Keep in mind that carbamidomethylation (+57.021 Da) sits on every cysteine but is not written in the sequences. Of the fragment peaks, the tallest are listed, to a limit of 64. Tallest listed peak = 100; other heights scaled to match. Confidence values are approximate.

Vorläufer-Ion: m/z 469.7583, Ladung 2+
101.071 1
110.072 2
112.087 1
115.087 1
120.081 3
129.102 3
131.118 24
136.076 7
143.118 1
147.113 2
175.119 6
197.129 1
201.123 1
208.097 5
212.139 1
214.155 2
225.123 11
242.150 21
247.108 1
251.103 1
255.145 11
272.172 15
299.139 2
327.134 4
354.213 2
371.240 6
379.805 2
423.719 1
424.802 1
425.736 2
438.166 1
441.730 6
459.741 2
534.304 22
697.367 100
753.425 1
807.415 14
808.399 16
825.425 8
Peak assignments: imm(Q) = 101.071; imm(R-NH3) = 112.087; imm(Y) = 136.076; y1 = 175.119; int(VP) = 197.129; a2 = 214.155; b2-NH3 = 225.123; b2 = 242.150; y2-NH3 = 255.145; y2 = 272.172; int(YY-CO) = 299.139; int(YY) = 327.134; y3-NH3 = 354.213; y3 = 371.240; y4 = 534.304; y5 = 697.367; y6-NH3 = 808.399; y6 = 825.425
Candidate: LQYYVPR - 0.99
Mods: none
Calculated monoisotopic mass: 937.5022 Da
Precursor mass error: -0.1 ppm
Intensity explained: 75%
Stretches of unproven order: none

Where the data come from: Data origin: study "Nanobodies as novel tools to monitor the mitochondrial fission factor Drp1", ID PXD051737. Species: Homo sapiens. Sample details: strain: HEK293; material: cell lysate pull-down (bound fraction); extract: nanotrap immunoprecipitation. Protease for the digest: trypsin. Data acquired on Q Exactive HF. Fragments with a clear isotope pattern were recalculated as singly charged ions.